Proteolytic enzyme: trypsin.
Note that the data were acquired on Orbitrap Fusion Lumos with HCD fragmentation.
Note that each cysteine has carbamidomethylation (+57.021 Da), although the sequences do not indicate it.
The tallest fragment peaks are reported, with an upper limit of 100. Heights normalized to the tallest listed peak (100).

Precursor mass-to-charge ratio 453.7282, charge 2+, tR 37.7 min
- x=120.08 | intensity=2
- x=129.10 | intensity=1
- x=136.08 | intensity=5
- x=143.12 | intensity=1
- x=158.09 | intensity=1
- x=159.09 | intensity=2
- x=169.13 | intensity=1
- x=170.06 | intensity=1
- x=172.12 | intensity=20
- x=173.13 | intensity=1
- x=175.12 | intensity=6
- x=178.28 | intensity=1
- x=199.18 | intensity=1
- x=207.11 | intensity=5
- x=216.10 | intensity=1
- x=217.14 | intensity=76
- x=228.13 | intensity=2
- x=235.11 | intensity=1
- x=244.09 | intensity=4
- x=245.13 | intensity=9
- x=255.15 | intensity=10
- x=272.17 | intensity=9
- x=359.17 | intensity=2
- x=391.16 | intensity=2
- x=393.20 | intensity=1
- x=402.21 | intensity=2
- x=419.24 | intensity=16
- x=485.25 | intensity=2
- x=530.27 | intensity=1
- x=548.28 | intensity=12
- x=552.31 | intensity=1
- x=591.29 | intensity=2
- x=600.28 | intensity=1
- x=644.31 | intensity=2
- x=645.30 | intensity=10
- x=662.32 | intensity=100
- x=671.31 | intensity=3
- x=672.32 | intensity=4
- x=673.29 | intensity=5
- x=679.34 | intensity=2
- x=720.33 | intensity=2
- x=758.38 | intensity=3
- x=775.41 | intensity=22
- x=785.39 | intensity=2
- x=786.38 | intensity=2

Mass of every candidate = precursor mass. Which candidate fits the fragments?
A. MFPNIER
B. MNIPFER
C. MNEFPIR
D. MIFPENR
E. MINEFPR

E
The number of matched b and y ions is 2 for A, 4 for B, 2 for C, 4 for D and 8 for E.

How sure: confident
Annotated peaks: 120.08 [imm F]; 158.09 [y1-NH3]; 175.12 [y1]; 216.10 [internal NE-CO]; 217.14 [a2]; 228.13 [internal IN]; 244.09 [internal NE]; 245.13 [b2]; 255.15 [y2-NH3]; 272.17 [y2]; 359.17 [b3]; 391.16 [internal NEF]; 402.21 [y3-NH3]; 419.24 [y3]; 530.27 [y4-H2O]; 548.28 [y4]; 644.31 [y5-H2O]; 645.30 [y5-NH3]; 662.32 [y5]; 758.38 [y6-NH3]; 775.41 [y6]